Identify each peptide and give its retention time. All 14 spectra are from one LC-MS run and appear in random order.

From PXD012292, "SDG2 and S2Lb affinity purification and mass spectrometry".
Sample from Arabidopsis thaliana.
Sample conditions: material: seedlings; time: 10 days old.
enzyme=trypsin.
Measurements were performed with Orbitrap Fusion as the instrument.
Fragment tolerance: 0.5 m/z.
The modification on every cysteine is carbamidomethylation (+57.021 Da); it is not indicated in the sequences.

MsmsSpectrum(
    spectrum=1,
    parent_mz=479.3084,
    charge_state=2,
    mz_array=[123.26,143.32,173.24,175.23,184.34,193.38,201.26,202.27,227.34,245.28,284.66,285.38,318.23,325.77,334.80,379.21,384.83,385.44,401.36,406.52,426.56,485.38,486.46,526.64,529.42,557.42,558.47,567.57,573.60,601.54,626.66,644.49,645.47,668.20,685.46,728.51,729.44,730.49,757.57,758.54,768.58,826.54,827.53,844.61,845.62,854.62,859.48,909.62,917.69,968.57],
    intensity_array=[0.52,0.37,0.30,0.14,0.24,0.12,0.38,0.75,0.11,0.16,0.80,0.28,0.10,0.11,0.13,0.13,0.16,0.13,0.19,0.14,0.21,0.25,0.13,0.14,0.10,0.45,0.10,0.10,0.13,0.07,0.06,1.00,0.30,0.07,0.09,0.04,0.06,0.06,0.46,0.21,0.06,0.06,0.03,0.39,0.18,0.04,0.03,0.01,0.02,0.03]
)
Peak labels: 175.23 [y1 +R], 557.42 [y5], 644.49 [y6 +S], 757.57 [y7 +I], 844.61 [y8 +S], 201.26 [b2 +LS], 826.54 [y8-H2O], 173.24 [a2], 529.42 [a6], 401.36 [y3 or b4], 558.47 [y5 M+1], 645.47 [y6 M+1], 758.54 [y7 M+1], 845.62 [y8 M+1]
Rank 1: LSISGVILR (prob. 0.99)
RT: 60.3 min

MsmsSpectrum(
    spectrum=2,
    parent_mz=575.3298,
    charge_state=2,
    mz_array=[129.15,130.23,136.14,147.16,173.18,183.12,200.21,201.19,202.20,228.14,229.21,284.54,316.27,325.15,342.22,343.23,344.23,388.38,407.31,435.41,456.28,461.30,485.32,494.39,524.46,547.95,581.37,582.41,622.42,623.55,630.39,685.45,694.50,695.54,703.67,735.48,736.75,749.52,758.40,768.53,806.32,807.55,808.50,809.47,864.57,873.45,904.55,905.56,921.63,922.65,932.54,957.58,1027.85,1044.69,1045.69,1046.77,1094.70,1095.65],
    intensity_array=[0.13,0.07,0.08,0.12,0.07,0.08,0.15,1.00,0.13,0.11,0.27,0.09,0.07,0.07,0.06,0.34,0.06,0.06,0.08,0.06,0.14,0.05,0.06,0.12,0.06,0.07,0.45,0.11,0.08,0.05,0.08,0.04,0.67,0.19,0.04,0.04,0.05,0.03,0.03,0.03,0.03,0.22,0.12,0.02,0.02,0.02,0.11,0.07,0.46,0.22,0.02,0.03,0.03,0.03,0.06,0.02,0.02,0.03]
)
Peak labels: 147.16 [y1 +K], 407.31 [y3 +FL], 494.39 [y4 +S], 581.37 [y5 +S], 694.50 [y6 +L], 807.55 [y7 +L], 921.63 [y8 +N], 461.30 [y8++], 229.21 [b2 +DL], 343.23 [b3 +N], 456.28 [b4 +L], 129.15 [y1-H2O], 904.55 [y8-NH3], 325.15 [b3-H2O], 873.45 [b8-NH3], 201.19 [a2], 582.41 [y5 M+1], 695.54 [y6 M+1], 808.50 [y7 M+1], 905.56 [y8-NH3 M+1], 922.65 [y8 M+1]
Rank 1: DLNLLSSFLK (prob. 0.99)
RT: 101.6 min

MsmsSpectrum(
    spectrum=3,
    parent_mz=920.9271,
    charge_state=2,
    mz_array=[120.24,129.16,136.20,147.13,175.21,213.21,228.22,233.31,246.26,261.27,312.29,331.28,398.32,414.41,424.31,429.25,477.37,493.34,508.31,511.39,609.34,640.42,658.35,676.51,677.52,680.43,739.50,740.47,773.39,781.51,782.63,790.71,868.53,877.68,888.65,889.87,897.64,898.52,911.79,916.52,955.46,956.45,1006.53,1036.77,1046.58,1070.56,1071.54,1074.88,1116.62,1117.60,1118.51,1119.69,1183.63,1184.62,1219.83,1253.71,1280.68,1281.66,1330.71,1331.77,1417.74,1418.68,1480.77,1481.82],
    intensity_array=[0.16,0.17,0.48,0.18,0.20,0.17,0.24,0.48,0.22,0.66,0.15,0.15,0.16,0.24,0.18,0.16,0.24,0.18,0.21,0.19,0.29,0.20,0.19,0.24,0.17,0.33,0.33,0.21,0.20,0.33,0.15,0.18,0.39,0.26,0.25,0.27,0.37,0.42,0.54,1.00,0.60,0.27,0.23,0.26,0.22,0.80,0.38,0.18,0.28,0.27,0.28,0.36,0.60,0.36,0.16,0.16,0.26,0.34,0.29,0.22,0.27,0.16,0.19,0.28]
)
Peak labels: 175.21 [y1 +R], 508.31 [y4 +GM[Oxidation]E], 609.34 [y5 +T], 680.43 [y6 +A], 781.51 [y7 +T], 868.53 [y8 +S], 955.46 [y9 +S], 1070.56 [y10 +D], 1183.63 [y11 +L], 1330.71 [y12 +F], 1417.74 [y13 +S], 261.27 [b2 +FL], 424.31 [b3 +Y], 511.39 [b4 +S], 658.35 [b5 +F], 493.34 [b4-H2O], 640.42 [b5-H2O], 233.31 [a2], 911.79 [precursor-H2O++], 136.20 [imm. Y], 782.63 [y7 M+1], 956.45 [y9 M+1], 1071.54 [y10 M+1], 1184.62 [y11 M+1], 1331.77 [y12 M+1], 1418.68 [y13 M+1]
Rank 1: FLYSFLDSSTATGM[Oxidation]ER (prob. 0.99)
RT: 73.9 min

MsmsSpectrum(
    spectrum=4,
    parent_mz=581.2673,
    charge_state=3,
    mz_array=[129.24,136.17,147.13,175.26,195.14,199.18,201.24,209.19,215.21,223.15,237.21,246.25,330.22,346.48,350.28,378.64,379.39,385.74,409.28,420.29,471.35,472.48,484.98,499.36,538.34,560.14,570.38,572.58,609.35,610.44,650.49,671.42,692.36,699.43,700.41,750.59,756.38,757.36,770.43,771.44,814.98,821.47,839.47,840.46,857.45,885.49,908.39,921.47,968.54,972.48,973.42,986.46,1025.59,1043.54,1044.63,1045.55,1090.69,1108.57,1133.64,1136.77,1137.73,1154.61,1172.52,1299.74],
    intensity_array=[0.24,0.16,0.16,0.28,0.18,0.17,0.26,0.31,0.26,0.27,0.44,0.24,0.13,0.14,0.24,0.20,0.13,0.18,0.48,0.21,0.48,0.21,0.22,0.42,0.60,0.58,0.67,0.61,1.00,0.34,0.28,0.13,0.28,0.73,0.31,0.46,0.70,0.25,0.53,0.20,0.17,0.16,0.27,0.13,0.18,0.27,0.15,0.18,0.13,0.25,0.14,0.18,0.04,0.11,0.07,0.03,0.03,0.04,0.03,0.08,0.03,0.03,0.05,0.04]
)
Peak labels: 175.26 [y1 +R], 246.25 [y2 +A], 409.28 [y3 +Y], 538.34 [y4 +E], 609.35 [y5 +A], 756.38 [y6 +M[Oxidation]], 885.49 [y7 +E], 972.48 [y8 +S], 1043.54 [y9 +A], 1172.52 [y10 +E], 237.21 [b2 +HV], 471.35 [b4 +YA], 570.38 [b5 +V], 699.43 [b6 +E], 350.28 [b6++], 770.43 [b7 +A], 385.74 [b7++], 857.45 [b8 +S], 986.46 [b9 +E], 1133.64 [b10 +M[Oxidation]], 1025.59 [y9-H2O], 1154.61 [y10-H2O], 839.47 [b8-H2O], 420.29 [b8-H2O++], 968.54 [b9-H2O], 484.98 [b9-H2O++], 209.19 [a2], 671.42 [a6], 136.17 [imm. Y], 472.48 [b4 M+1], 610.44 [y5 M+1], 700.41 [b6 M+1], 757.36 [y6 M+1], 771.44 [b7 M+1], 840.46 [b8-H2O M+1], 973.42 [y8 M+1], 1044.63 [y9 M+1]
Rank 1: HVYAVEASEM[Oxidation]AEYAR (prob. 0.99)
RT: 28.5 min

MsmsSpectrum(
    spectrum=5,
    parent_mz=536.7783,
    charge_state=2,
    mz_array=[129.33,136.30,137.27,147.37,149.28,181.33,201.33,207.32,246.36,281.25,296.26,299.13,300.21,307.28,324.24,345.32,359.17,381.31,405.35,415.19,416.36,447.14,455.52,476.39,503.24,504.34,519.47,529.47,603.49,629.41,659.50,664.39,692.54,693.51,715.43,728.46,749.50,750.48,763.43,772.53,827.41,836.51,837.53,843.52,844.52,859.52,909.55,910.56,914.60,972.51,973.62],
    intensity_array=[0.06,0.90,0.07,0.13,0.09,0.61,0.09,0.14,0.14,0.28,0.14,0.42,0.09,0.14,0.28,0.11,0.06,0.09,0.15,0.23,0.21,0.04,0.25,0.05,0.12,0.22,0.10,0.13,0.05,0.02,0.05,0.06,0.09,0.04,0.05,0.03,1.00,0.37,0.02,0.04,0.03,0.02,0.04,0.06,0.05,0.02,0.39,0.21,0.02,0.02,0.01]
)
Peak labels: 147.37 [y1 +K], 246.36 [y2 +V], 345.32 [y3 +V], 416.36 [y4 +A], 529.47 [y5 +I], 692.54 [y6 +Y], 749.50 [y7 +G], 909.55 [y8 +C], 455.52 [y8++], 324.24 [b2 +YC], 381.31 [b3 +G], 728.46 [b6 +YIA], 827.41 [b7 +V], 129.33 [y1-H2O], 296.26 [a2], 629.41 [a5], 693.51 [y6 M+1], 750.48 [y7 M+1], 910.56 [y8 M+1]
Rank 1: YCGYIAVVK (prob. 0.99)
RT: 38.9 min

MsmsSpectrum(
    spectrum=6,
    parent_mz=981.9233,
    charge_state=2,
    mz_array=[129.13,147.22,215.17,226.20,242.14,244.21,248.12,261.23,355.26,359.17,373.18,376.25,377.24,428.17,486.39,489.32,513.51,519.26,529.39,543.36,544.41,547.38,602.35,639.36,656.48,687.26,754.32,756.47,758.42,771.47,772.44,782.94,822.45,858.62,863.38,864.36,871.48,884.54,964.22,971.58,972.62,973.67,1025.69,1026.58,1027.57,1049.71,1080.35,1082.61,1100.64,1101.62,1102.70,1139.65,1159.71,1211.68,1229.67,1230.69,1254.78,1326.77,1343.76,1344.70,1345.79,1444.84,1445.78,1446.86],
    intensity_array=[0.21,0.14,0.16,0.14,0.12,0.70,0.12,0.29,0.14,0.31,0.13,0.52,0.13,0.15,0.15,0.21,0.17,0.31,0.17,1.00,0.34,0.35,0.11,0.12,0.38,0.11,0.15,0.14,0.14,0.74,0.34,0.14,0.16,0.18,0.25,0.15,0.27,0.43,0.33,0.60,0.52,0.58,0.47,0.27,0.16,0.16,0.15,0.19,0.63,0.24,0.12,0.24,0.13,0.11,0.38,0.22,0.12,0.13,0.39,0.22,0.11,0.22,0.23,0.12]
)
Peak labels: 147.22 [y1 +K], 244.21 [y2 +P], 486.39 [y4 +NQ], 543.36 [y5 +G], 656.48 [y6 +I], 771.47 [y7 +D], 884.54 [y8 +I], 971.58 [y9 +S], 1100.64 [y10 +E], 1229.67 [y11 +E], 1343.76 [y12 +N], 1444.84 [y13 +T], 359.17 [b3 +DDQ], 519.26 [b4 +C], 863.38 [b7 +TNE], 129.13 [y1-H2O], 226.20 [y2-H2O], 355.26 [y3-NH3], 639.36 [y6-NH3], 1082.61 [y10-H2O], 1211.68 [y11-H2O], 1326.77 [y12-NH3], 602.35 [b5-H2O], 544.41 [y5 M+1], 772.44 [y7 M+1], 864.36 [b7 M+1], 1101.62 [y10 M+1], 1230.69 [y11 M+1], 1344.70 [y12 M+1], 1445.78 [y13 M+1]
Rank 1: DDQCTNEESIDIGNQPK (prob. 0.99)
RT: 40.1 min

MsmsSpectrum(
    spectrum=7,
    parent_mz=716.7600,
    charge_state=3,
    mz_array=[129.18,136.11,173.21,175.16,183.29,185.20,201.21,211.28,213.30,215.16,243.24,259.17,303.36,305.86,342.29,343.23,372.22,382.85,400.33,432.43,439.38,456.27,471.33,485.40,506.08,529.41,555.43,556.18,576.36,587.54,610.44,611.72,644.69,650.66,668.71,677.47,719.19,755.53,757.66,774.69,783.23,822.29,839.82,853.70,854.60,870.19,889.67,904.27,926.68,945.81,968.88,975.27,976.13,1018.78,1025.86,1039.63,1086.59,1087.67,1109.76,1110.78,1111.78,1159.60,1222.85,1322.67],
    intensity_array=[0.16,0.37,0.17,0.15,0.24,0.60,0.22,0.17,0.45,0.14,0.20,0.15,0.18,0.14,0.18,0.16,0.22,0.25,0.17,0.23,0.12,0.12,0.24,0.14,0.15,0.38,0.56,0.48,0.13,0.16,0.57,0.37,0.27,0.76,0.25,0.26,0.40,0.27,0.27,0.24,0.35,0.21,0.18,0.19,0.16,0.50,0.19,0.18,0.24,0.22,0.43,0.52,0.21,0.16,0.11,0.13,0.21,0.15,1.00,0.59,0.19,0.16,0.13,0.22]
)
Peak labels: 175.16 [y1 +R], 303.36 [y2 +K], 432.43 [y3 +E], 529.41 [y4 +P], 755.53 [y6 +II], 854.60 [y7 +V], 1109.76 [y10 +PAS], 555.43 [y10++], 1222.85 [y11 +L], 611.72 [y11++], 668.71 [y12++ +L], 719.19 [y13++ +T], 783.23 [y14++ +Q], 839.82 [y15++ +L], 904.27 [y16++ +E], 968.88 [y17++ +E], 213.30 [b2 +VL], 342.29 [b3 +E], 471.33 [b4 +E], 926.68 [b8], 1039.63 [b9 +L], 185.20 [a2], 1110.78 [y10 M+1]
Rank 1: VLEELQTLLPASVIIPEKR (prob. 0.99)
RT: 91.4 min

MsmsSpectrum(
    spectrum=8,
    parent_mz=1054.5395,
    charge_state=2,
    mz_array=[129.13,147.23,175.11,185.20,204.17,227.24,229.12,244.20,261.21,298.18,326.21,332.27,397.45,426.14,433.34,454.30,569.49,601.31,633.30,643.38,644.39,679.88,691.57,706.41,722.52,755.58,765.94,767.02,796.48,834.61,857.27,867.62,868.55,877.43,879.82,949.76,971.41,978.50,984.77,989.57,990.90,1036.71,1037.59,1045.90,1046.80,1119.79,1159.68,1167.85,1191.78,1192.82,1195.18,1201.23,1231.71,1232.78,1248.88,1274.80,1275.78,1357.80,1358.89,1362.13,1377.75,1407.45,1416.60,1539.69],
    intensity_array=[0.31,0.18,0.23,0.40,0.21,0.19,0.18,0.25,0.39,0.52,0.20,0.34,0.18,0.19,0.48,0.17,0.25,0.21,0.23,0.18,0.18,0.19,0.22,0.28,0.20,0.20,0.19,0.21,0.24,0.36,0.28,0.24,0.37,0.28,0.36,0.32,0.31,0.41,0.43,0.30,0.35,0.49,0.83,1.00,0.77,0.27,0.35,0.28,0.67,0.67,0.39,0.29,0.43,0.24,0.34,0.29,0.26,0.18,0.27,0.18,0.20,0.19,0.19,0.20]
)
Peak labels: 147.23 [y1 +K], 261.21 [y2 +N], 332.27 [y3 +A], 433.34 [y4 +T], 706.41 [y6 +CI], 834.61 [y7 +Q], 1119.79 [y10 +AVD], 1539.69 [y13 +YKE], 185.20 [b2 +AL], 298.18 [b3 +I], 397.45 [b4 +V], 454.30 [b5 +G], 569.49 [b6 +D], 989.57 [b9 +YKE], 1159.68 [b11 +AV], 1274.80 [b12 +D], 129.13 [y1-H2O], 244.20 [y2-NH3], 679.88 [y12-H2O++], 1045.90 [precursor-H2O++], 1275.78 [b12 M+1]
Rank 1: ALIVGDYKEAVDQCITANK (prob. 0.99)
RT: 55.2 min

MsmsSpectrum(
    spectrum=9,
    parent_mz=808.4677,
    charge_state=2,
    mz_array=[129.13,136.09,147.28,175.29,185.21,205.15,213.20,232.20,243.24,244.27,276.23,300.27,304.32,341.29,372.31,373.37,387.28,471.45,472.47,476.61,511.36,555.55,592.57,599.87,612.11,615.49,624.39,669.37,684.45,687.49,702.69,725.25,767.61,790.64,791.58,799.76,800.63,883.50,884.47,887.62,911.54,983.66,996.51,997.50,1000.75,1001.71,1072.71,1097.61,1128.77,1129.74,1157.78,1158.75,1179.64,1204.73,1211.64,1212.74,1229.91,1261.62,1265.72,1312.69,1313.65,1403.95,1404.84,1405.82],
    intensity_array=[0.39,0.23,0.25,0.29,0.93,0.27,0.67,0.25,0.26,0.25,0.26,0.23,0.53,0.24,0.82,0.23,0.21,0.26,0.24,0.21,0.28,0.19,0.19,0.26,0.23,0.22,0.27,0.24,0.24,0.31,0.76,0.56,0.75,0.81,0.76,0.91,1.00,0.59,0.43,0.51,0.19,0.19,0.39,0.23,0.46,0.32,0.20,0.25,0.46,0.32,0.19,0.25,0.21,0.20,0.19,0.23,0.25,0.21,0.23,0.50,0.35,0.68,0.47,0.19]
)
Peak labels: 147.28 [y1 +K], 372.31 [y3 +PK], 471.45 [y4 +V], 687.49 [y6 +SE], 800.63 [y7 +L], 887.62 [y8 +S], 1000.75 [y9 +L], 1128.77 [y11 +GA], 1229.91 [y12 +T], 615.49 [y12++], 1403.95 [y14 +SS], 702.69 [y14++], 213.20 [b2 +IV], 300.27 [b3 +S], 387.28 [b4 +S], 129.13 [y1-H2O], 983.66 [y9-NH3], 1212.74 [y12-NH3], 911.54 [b10-H2O], 185.21 [a2], 799.76 [precursor-H2O++], 373.37 [y3 M+1], 1001.71 [y9 M+1], 1129.74 [y11 M+1], 1404.84 [y14 M+1]
Rank 1: IVSSTGALSLSEVPKK (prob. 0.99)
RT: 38.5 min

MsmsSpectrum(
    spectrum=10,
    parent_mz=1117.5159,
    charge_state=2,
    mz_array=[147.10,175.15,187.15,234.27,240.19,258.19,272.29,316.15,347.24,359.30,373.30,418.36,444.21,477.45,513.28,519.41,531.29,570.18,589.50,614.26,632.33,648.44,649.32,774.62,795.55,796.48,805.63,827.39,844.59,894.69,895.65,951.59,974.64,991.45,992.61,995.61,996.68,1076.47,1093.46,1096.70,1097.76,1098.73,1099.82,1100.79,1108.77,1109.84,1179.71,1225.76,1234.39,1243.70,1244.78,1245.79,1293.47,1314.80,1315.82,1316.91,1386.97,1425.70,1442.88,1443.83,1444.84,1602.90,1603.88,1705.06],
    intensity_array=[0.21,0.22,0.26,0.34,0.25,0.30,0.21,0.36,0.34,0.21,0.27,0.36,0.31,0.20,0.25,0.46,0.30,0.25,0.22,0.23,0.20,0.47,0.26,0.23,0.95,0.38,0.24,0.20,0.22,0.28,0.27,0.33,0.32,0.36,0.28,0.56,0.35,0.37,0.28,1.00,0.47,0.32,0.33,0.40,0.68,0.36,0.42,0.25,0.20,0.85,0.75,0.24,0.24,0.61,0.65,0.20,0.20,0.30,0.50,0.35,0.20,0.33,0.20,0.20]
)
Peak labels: 147.10 [y1 +K], 234.27 [y2 +S], 347.24 [y3 +L], 418.36 [y4 +A], 519.41 [y5 +T], 648.44 [y6 +E], 795.55 [y7 +F], 894.69 [y8 +V], 995.61 [y9 +T], 1096.70 [y10 +T], 1243.70 [y11 +F], 1314.80 [y12 +A], 1442.88 [y13 +Q], 1602.90 [y14 +C], 187.15 [b2 +AD], 316.15 [b3 +E], 444.21 [b4 +Q], 531.29 [b5 +S], 632.33 [b6 +T], 991.45 [b9 +CQA], 1225.76 [y11-H2O], 513.28 [b5-H2O], 614.26 [b6-H2O], 1108.77 [precursor-H2O++], 796.48 [y7 M+1], 992.61 [b9 M+1], 996.68 [y9 M+1], 1097.76 [y10 M+1], 1244.78 [y11 M+1], 1443.83 [y13 M+1], 1603.88 [y14 M+1]
Rank 1: ADEQSTCQAFTTVFETALSK (prob. 0.99)
RT: 90.8 min

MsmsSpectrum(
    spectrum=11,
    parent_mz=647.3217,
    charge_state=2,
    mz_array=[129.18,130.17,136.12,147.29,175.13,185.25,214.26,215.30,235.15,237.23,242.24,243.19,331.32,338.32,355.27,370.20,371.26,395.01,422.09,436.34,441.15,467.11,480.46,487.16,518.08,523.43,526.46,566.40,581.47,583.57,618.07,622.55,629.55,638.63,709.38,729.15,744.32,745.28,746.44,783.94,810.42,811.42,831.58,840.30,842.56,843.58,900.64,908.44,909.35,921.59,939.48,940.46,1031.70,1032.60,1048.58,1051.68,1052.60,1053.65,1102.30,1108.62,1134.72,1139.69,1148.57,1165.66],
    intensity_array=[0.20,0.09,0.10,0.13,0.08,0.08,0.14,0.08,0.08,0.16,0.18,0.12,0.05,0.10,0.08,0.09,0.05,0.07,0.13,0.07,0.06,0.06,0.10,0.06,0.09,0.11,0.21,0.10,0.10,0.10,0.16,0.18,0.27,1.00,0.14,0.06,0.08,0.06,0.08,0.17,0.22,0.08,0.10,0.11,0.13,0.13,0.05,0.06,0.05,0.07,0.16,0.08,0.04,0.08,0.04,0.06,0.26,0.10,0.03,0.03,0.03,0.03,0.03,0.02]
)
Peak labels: 147.29 [y1 +K], 436.34 [y3 +CE], 523.43 [y4 +S], 709.38 [y6 +SV], 810.42 [y7 +T], 939.48 [y8 +E], 1052.60 [y9 +L], 1165.66 [y10 +L], 583.57 [y10++], 242.24 [b2 +QL], 129.18 [y1-H2O], 921.59 [y8-H2O], 1148.57 [y10-NH3], 338.32 [b3-NH3], 214.26 [a2], 638.63 [precursor-H2O++], 811.42 [y7 M+1], 940.46 [y8 M+1], 1053.65 [y9 M+1]
Rank 1: QLLETSVSCEK (prob. 0.99)
RT: 30.3 min

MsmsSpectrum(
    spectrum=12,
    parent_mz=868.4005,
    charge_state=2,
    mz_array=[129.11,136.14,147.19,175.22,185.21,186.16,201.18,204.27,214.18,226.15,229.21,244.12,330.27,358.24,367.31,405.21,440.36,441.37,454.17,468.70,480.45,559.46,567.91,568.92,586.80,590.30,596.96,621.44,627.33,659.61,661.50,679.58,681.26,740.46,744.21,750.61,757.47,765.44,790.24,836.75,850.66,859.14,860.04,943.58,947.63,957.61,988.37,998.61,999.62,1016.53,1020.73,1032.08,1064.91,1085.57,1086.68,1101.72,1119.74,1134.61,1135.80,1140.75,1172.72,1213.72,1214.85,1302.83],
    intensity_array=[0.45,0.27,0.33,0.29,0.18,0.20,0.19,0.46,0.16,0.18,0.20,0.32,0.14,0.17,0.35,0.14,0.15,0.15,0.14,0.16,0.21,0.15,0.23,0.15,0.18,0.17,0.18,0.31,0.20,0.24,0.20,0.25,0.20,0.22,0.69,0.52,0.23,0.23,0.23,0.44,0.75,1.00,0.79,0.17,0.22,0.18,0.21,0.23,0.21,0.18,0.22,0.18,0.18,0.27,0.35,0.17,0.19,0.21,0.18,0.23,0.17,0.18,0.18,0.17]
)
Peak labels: 204.27 [y2 +GK], 367.31 [y3 +Y], 480.45 [y4 +L], 627.33 [y5 +F], 998.61 [y8 +NQE], 1085.57 [y9 +S], 1213.72 [y10 +Q], 175.22 [b2 +SS], 129.11 [y1-H2O], 186.16 [y2-H2O], 214.18 [b3-H2O], 358.24 [b5-H2O], 147.19 [y1 or a2], 859.14 [precursor-H2O++], 136.14 [imm. Y]
Rank 1: SSGSGFQSNQEFLYGK (prob. 0.99)
RT: 45.9 min

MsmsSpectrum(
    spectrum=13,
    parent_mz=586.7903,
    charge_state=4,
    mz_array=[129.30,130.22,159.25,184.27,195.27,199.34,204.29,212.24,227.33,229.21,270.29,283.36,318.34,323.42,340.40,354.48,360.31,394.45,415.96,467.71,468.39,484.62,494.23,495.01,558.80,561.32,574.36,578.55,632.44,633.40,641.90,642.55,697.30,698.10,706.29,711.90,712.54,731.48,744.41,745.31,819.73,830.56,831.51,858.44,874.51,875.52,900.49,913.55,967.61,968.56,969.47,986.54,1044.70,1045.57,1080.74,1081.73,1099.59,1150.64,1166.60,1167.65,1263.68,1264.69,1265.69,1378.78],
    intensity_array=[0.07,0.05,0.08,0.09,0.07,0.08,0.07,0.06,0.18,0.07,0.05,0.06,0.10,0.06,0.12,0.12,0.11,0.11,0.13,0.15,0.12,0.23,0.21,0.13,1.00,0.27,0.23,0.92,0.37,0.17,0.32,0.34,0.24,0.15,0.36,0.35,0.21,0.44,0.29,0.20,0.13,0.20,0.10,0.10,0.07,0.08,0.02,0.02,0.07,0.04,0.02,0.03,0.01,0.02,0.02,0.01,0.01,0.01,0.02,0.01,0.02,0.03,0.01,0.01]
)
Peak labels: 204.29 [y2 +GK], 318.34 [y3 +N], 561.32 [y5 +GW], 632.44 [y6 +A], 731.48 [y7 +V], 830.56 [y8 +V], 415.96 [y8++], 967.61 [y9 +H], 484.62 [y9++], 1080.74 [y10 +L], 641.90 [y12++ +AM], 706.29 [y13++ +Q], 819.73 [y15++ +NL], 711.90 [y19+++], 744.41 [y20+++ +P], 212.24 [b2 +NP], 354.48 [b6++], 467.71 [b8++ +NL], 1264.69 [b11 +QAM], 129.30 [y1-H2O], 195.27 [b2-NH3], 184.27 [a2], 159.25 [imm. W], 633.40 [y6 M+1], 831.51 [y8 M+1], 968.56 [y9 M+1], 1081.73 [y10 M+1], 1265.69 [b11 M+1]
Rank 1: NPGDWHNLQAMLHVVAGWNGK (prob. 0.99)
RT: 84.7 min

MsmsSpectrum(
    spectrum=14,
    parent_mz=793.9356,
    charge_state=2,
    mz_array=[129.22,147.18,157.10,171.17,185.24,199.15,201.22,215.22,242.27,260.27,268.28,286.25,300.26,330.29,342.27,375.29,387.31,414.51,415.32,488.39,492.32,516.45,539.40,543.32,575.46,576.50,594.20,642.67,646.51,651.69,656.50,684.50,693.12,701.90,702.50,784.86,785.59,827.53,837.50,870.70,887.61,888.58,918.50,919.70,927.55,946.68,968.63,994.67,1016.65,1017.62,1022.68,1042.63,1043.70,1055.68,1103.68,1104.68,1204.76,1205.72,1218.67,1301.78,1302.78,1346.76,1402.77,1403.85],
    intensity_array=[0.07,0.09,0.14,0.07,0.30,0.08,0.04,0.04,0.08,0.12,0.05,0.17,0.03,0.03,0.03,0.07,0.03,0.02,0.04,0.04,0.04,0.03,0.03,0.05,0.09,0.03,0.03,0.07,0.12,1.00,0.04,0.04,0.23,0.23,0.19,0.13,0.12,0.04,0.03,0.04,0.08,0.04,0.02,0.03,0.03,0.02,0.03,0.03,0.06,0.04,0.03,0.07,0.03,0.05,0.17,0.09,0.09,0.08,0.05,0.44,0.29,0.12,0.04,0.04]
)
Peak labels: 147.18 [y1 +K], 260.27 [y2 +L], 375.29 [y3 +D], 488.39 [y4 +L], 575.46 [y5 +S], 646.51 [y6 +A], 887.61 [y8 +QL], 1016.65 [y9 +E], 1103.68 [y10 +S], 1204.76 [y11 +T], 1301.78 [y12 +P], 651.69 [y12++], 1402.77 [y13 +T], 701.90 [y13++], 185.24 [b2 +AL], 286.25 [b3 +T], 129.22 [y1-H2O], 242.27 [y2-H2O], 693.12 [y13-H2O++], 268.28 [b3-H2O], 994.67 [b10-H2O], 157.10 [a2], 784.86 [precursor-H2O++], 576.50 [y5 M+1], 888.58 [y8 M+1], 1017.62 [y9 M+1], 1104.68 [y10 M+1], 1205.72 [y11 M+1], 1302.78 [y12 M+1], 1403.85 [y13 M+1]
Rank 1: ALTPTSEQLASLDLK (prob. 0.99)
RT: 64.8 min